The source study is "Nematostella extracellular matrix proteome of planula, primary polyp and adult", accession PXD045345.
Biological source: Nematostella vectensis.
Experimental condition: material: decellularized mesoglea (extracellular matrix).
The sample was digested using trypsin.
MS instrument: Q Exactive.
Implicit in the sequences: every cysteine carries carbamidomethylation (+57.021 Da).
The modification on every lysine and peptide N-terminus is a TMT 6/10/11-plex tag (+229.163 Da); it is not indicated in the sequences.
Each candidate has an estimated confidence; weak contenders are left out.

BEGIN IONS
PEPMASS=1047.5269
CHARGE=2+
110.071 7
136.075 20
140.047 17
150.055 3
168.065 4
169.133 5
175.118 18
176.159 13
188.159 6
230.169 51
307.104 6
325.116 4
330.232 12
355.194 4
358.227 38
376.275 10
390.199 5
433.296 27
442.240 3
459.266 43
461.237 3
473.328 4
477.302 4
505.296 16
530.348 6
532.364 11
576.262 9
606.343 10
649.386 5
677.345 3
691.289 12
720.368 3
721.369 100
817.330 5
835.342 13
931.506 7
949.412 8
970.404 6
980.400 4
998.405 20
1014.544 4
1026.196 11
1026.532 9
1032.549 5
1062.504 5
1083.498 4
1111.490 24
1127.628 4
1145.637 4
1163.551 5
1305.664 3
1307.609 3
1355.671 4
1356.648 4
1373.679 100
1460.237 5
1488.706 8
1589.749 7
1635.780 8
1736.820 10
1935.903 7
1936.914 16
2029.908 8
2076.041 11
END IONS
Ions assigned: 175.118: y1+; 230.169: whole tag; 330.232: a1+; 358.227: b1+; 442.240: y4-NH3+; 459.266: y4+; 477.302: a2+; 505.296: b2+; 606.343: b3+; 721.369: b4+; 931.506: b6+; 949.412: y8+; 1014.544: b7-H2O+; 1032.549: b7+; 1062.504: y9+; 1127.628: b8-H2O+; 1145.637: b8+; 1163.551: y10+; 1305.664: b9+; 1355.671: y12-H2O+; 1356.648: y12-NH3+; 1373.679: y12+; 1488.706: y13+; 1589.749: y14+; 1635.780: b12+; 1736.820: y15+
Interpretation: QFTDPLTICSQDNGIR
Certainty: near certain, 99%
PTMs: only the fixed ones
Formula: C86[13C]4H145N24[15N]O30S
Theoretical neutral mass: 2093.0414 Da
Explained intensity: 59%
Bond coverage: 10 of 15
Order not shown by the fragments: P5-L6, S10-D12, N13-I15